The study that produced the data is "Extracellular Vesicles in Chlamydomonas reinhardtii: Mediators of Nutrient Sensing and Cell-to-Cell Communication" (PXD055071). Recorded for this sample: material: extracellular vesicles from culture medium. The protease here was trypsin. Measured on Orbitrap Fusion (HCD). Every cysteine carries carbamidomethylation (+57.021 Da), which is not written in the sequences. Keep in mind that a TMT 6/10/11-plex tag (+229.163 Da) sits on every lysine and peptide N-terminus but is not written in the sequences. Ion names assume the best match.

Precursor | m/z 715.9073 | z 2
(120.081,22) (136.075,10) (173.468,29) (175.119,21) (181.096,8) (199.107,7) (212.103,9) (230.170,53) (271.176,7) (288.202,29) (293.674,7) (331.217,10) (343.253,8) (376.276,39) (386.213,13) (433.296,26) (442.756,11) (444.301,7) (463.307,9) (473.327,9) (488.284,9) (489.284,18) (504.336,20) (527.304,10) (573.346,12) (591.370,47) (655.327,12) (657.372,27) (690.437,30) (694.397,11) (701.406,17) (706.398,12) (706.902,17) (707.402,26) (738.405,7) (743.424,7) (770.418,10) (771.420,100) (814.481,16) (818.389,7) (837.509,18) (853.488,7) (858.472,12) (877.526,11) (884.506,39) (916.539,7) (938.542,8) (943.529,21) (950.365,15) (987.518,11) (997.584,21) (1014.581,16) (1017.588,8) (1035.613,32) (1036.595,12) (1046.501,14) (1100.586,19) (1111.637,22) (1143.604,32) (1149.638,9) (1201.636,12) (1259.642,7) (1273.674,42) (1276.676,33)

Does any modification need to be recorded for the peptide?
No modification to report.

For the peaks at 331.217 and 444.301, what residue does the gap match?
Difference 113.084, in line with leucine or isoleucine (L/I) (residue mass 113.084).

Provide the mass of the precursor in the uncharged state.
The value is 1429.800 Da, the product of (m/z − 1.00728) and 2.

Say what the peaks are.
175.12 y1, 288.20 y2, 488.28 y4, 858.47 y7, 987.52 y8, 1100.59 y9, 331.22 b1, 444.30 b2, 573.35 b3, 701.41 b4, 814.48 b5, 943.53 b6, 1014.58 b7, 1143.60 b8, 271.18 y2-NH3, 706.90 precursor-H2O²⁺, 707.40 precursor-NH3²⁺, 230.17 cleaved tag

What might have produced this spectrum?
{"TLEQIEAELR": 0.99}

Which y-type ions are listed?
y1, y2, y4, y7, y8 and y9.

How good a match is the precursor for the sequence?
Since the calculated m/z is 715.9063, the error works out to +1.5 ppm.

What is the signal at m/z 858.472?
m/z 858.472 is labelled y7, which refers to the last 7 residues (QIEAELR), charge 1+.

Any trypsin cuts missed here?
Count: 0.